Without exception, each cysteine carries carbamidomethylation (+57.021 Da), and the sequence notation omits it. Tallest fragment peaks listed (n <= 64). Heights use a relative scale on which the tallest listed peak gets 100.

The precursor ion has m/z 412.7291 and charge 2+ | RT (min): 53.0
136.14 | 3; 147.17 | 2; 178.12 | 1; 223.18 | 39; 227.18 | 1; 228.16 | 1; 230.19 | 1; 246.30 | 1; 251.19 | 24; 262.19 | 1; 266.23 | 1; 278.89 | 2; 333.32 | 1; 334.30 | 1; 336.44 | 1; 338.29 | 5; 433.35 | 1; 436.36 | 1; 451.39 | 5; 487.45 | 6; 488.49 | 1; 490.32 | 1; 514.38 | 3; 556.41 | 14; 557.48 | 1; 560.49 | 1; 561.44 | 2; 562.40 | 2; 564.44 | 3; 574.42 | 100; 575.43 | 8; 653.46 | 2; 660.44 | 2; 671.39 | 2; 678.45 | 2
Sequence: SYSIQVK (prob. 98%)
Mods: none
Calculated mass: 823.4440 Da
Matched intensity: 86%
Bonds covered: 3 of 6
Precursor neutral mass: 823.444 Da
Order not shown by the fragments: S1-Y2, Q5-K7
Matched peaks: 136.14: imm(Y), 223.18: a2, 251.19: b2, 278.89: y5-18(2+), 338.29: b3, 451.39: b4, 487.45: y4, 488.49: y4 iso1, 556.41: y5-18, 574.42: y5, 575.43: y5 iso1, 660.44: b6-18

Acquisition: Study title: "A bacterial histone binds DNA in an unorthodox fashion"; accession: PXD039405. Sample details: organism: Bdellovibrio bacteriovorus; material: cells; extract: sucrose gradient top fraction (soluble cytosolic proteins); method: LTQ Orbitrap Velos, CID, 120 min stepped gradient. The protease here was trypsin. The fragments were produced by CID. MS2 resolution: low (0.5 m/z tolerance).